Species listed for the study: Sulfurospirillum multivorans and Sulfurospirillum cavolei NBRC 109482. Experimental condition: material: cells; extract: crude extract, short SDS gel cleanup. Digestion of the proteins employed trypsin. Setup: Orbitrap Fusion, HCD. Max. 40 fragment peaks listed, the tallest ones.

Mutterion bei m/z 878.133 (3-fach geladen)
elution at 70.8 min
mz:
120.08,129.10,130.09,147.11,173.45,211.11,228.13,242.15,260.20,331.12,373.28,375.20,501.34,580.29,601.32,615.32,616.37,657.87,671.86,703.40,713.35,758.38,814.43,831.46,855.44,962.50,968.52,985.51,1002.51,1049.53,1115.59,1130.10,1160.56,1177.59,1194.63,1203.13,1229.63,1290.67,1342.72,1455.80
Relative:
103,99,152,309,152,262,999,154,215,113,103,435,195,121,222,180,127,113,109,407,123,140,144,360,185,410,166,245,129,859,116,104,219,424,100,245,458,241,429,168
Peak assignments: {"y1": 147.11, "y2": 260.20, "y3": 373.28, "y4": 501.34, "y5": 616.37, "y6": 703.40, "y7": 831.46, "y8": 962.50, "y9": 1049.53, "y10": 1177.59, "y11": 1290.67, "y21^2+": 1203.13, "b2": 228.13, "b3": 375.20, "b9": 985.51, "b11": 1229.63, "b11^2+": 615.32, "b12": 1342.72, "b12^2+": 671.86, "b13": 1455.80, "y1-H2O": 129.10, "y1-NH3": 130.09, "y7-NH3": 814.43, "y10-NH3": 1160.56, "y10-H2O^2+": 580.29, "y21-NH3^2+": 1194.63, "b2-NH3": 211.11, "internal-IQ": 242.15, "internal-QSD": 331.12, "immonium F": 120.08}
Sequence: VQFIATTHSPFIIQSMQSDQIIK
How sure: almost certain
Could also be: nothing close
Molecular formula: C119H190N30O35S
Theoretical neutral mass: 2631.3731 Da
Cleavages seen: 15 of 22
Measured neutral mass: 2631.377 Da
Order not fixed by the main ion series: V1-Q2, I4-S9, P10-F11